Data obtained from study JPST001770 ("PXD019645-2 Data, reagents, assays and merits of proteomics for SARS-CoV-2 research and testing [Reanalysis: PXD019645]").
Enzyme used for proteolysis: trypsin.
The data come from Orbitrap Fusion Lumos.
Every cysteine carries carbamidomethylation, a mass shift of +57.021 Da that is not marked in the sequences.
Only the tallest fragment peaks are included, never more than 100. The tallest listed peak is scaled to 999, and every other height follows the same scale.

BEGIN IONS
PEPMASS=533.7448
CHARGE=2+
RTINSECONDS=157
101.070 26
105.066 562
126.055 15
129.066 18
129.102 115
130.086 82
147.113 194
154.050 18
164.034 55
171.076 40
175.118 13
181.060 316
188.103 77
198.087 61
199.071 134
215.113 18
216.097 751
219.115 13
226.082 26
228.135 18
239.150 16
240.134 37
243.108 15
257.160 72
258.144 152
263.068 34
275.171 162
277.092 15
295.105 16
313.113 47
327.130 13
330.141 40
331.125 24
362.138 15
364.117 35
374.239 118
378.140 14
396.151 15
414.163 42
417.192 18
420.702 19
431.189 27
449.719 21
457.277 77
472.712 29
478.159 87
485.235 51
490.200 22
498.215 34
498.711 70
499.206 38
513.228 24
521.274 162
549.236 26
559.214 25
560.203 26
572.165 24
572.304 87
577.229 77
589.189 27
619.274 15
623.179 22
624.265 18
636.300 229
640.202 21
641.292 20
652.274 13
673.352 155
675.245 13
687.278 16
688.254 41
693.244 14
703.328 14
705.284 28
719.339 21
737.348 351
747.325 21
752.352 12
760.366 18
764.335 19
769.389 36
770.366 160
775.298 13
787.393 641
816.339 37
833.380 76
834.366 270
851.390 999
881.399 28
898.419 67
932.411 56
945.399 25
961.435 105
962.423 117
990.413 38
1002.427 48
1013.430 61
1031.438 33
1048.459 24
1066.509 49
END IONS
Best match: SQNTDM[+15.9949]VQK (prob. 99%)
PTMs: oxidation on M6
Chemical formula: C41H71N13O18S
Precursor mass error: -1.0 ppm
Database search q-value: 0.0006
Neutral mass: 1065.475 Da
Explained peaks:
- y1 +K, 147.11
- y2 +Q, 275.17
- y3 +V, 374.24
- y4 +M[+15.9949], 521.27
- y5 +D, 636.30
- y6 +T, 737.35
- y7 +N, 851.39
- b2 +SQ, 216.10
- b3 +N, 330.14
- b4 +T, 431.19
- b6 +DM[+15.9949], 693.24
- y1-H2O, 129.10
- y1-NH3, 130.09
- y2-H2O, 257.16
- y2-NH3, 258.14
- y4-CH4SO, 457.28
- y5-CH4SO, 572.30
- y5-NH3, 619.27
- y6-CH4SO, 673.35
- y6-H2O, 719.34
- y7-CH4SO, 787.39
- y7-H2O, 833.38
- y7-NH3, 834.37
- y7-H2O++, 417.19
- y8-H2O, 961.44
- y8-NH3, 962.42
- b2-H2O, 198.09
- b2-NH3, 199.07
- b3-NH3, 313.11
- b4-NH3, 414.16
- b6-H2O, 675.25
- b7-NH3, 775.30
- a2, 188.10
- internal QN-CO, 215.11
- internal VQ, 228.14
- internal QN, 243.11
- internal DM[+15.9949], 263.07
- internal NTD, 331.13
- internal DM[+15.9949]V, 362.14
- internal TDM[+15.9949], 364.12
- internal NTDM[+15.9949], 478.16
- Q immonium, 101.07